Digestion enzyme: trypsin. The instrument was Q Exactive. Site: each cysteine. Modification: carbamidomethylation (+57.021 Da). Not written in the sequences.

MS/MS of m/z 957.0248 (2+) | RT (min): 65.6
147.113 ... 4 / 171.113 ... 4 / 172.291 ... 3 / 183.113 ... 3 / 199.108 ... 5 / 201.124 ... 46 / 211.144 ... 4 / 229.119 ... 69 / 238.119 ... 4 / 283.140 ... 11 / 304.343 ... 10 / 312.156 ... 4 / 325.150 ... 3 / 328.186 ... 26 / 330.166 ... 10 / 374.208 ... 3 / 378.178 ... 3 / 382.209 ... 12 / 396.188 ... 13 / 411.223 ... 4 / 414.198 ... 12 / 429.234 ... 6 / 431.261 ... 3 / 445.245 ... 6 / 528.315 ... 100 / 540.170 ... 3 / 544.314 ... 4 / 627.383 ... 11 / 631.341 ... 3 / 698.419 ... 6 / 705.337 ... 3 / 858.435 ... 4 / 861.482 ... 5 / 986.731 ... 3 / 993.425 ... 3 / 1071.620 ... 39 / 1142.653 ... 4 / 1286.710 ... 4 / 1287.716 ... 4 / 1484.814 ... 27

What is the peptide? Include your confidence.
VEVTPTGSAPIYAVPGQVK
Confidence: secure

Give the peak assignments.
* 528.315 = y5
* 229.119 = b2
* 201.124 = a2
* 1071.620 = y10
* 1484.814 = y15
* 328.186 = b3
* 414.198 = int(PTGSA)
* 382.209 = int(VPGQ)
* 627.383 = y6
* 283.140 = int(PGQ)
* 330.166 = int(EVT)
* 429.234 = b4
* 445.245 = int(APIY)
* 698.419 = y7
* 861.482 = y8
* 199.108 = int(TP)
* 171.113 = int(AV)
* 1287.716 = y13 M+1
* 312.156 = int(EVT-18)
* 411.223 = b4-18
* 1142.653 = y11
* 211.144 = int(PI)
* 544.314 = int(PIYAV)
* 1286.710 = y13
* 147.113 = y1
* 431.261 = y4
* 374.208 = int(PIY)